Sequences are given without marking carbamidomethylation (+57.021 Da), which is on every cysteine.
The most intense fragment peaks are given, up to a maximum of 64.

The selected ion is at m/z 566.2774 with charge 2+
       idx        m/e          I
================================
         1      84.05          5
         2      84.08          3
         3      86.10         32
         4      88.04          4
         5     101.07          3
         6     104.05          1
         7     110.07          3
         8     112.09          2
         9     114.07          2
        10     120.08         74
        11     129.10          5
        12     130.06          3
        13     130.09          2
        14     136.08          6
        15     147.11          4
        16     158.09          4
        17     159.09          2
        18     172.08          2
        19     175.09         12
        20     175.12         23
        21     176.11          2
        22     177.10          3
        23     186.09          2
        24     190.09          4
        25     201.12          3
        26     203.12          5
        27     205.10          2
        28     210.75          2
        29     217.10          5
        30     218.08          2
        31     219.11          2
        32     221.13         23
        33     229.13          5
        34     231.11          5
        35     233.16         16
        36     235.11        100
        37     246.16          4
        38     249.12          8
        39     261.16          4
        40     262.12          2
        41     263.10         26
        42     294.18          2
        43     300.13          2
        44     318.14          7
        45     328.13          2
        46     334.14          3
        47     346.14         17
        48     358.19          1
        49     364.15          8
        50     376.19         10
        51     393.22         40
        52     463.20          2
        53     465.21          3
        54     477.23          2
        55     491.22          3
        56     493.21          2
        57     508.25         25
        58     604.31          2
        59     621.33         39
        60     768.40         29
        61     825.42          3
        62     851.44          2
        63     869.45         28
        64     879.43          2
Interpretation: DFTFLDFAR (confidence 99%)
Modified residues: none | Elemental formula: C54H74N12O15 | Calculated monoisotopic mass: 1130.5397 Da | Precursor neutral mass: 1130.540 Da | Order not shown by the fragments: D1-F2
Matched peaks: 175.12 -> y1 | 246.16 -> y2 | 393.22 -> y3 | 508.25 -> y4 | 621.33 -> y5 | 768.40 -> y6 | 869.45 -> y7 | 263.10 -> b2 | 364.15 -> b3 | 158.09 -> y1-NH3 | 229.13 -> y2-NH3 | 491.22 -> y4-NH3 | 604.31 -> y5-NH3 | 376.19 -> y6-NH3²⁺ | 851.44 -> y7-H2O | 346.14 -> b3-H2O | 493.21 -> b4-H2O | 88.04 -> a1 | 235.11 -> a2 | 219.11 -> int FA | 221.13 -> int FT-CO | 231.11 -> int FT-H2O | 233.16 -> int FL-CO | 249.12 -> int FT | 261.16 -> int FL | 334.14 -> int DFA | 477.23 -> int TFLD | 86.10 -> L/I immonium | 112.09 -> R-NH3 immonium | 120.08 -> F immonium

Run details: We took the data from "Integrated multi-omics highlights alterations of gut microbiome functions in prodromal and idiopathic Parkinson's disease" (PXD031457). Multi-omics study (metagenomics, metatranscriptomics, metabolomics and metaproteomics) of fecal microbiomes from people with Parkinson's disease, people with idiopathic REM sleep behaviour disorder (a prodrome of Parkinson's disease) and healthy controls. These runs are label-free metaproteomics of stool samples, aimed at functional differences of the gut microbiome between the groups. The sample: organism: human gut metagenome; material: feces. Protease: trypsin. Measurements were performed with Q Exactive HF as the instrument.